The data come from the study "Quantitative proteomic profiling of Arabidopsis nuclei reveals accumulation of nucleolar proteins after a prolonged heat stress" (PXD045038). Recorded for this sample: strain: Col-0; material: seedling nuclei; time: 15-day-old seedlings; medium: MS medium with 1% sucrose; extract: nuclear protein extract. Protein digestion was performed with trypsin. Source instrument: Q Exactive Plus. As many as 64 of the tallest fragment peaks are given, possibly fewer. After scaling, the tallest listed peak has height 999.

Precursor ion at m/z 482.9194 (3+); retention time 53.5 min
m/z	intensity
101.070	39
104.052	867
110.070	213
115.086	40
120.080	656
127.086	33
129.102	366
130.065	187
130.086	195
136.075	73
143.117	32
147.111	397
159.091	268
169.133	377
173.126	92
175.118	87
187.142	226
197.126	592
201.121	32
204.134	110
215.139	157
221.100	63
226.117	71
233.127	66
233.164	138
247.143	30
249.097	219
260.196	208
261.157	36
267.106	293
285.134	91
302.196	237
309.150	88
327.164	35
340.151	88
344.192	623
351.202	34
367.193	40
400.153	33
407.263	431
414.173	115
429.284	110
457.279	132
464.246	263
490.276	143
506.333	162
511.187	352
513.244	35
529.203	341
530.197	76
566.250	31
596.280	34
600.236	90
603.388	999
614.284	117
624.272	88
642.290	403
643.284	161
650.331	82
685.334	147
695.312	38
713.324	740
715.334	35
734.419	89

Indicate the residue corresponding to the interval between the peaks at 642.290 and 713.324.
The gap amounts to 71.034; the matching residue is alanine (A) at residue mass 71.037.

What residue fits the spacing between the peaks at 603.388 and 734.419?
Spacing 131.031 -> methionine (M), residue mass 131.040.

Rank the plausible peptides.
- EHFDLAMPVFLK 99%

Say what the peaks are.
104.052  M immonium
110.070  H immonium
120.080  F immonium
129.102  y1-18
130.086  y1-17
147.111  y1
169.133  internal-PV-28
197.126  internal-PV
204.134  y3^2
233.164  internal-FL-28
247.143  internal-VF
249.097  b2-18
260.196  y2
261.157  internal-FL
267.106  b2
285.134  internal-HF
302.196  y5^2
344.192  internal-PVF
407.263  y3
414.173  b3
457.279  internal-PVFL
506.333  y4
511.187  b4-18
513.244  internal-HFDL
529.203  b4
603.388  y5
624.272  b5-18
642.290  b5
695.312  b6-18
713.324  b6
734.419  y6

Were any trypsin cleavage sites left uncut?
None were missed.

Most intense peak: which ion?
m/z 603.388 is due to y5, that is, the last 5 residues (PVFLK), charge 1+.

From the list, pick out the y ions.
y1, y2, y3, y4, y5 and y6.

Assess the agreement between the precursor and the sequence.
Taking 482.9198 as the calculated m/z, the error equals -0.9 ppm.